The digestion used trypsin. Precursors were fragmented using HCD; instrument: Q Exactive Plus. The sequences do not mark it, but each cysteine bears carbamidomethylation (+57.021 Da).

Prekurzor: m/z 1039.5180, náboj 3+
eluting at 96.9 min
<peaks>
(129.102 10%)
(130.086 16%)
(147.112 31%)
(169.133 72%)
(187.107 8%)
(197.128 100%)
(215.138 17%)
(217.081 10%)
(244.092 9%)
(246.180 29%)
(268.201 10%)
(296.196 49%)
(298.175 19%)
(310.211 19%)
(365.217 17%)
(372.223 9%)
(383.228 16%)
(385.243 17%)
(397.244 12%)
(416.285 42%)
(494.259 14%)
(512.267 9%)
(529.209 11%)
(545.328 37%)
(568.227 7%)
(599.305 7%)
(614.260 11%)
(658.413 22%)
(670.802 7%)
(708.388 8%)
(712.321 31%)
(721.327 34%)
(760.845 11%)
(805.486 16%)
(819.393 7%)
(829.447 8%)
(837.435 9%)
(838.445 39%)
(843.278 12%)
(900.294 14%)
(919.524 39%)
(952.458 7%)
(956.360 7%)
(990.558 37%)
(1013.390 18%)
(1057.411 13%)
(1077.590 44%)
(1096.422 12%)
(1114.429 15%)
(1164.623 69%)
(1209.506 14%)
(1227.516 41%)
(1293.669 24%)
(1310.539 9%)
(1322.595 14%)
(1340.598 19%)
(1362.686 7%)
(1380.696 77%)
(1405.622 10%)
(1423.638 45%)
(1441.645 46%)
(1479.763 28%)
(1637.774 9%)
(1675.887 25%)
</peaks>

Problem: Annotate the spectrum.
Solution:
147.112	y1
246.180	y2
416.285	y4
545.328	y5
658.413	y6
805.486	y7
919.524	y8
990.558	y9
1077.590	y10
1164.623	y11
1293.669	y12
1380.696	y13
1479.763	y14
1675.887	y16
838.445	y16^2
215.138	b2
385.243	b4
708.388	b7
837.435	b8
952.458	b9
1227.516	b11
1340.598	b12
1441.645	b13
1637.774	b15
129.102	y1-18
130.086	y1-17
1362.686	y13-18
829.447	y16-18^2
197.128	b2-18
310.211	b3-18
1209.506	b11-18
1322.595	b12-18
1423.638	b13-18
187.107	VS internal
217.081	SE internal
296.196	PVV internal
298.175	TPV internal
365.217	IGPP internal
383.228	PVVS internal
397.244	TPVV internal
512.267	PVVSE internal
568.227	PPEED internal
599.305	PVVSES internal

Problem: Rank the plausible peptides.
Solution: LTIGPPEEDCDITPVVSESSANFIEGLVK
Confidence: 99%
Also possible: none found

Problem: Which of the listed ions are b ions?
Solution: b2, b4, b7, b8, b9, b11, b12, b13 and b15.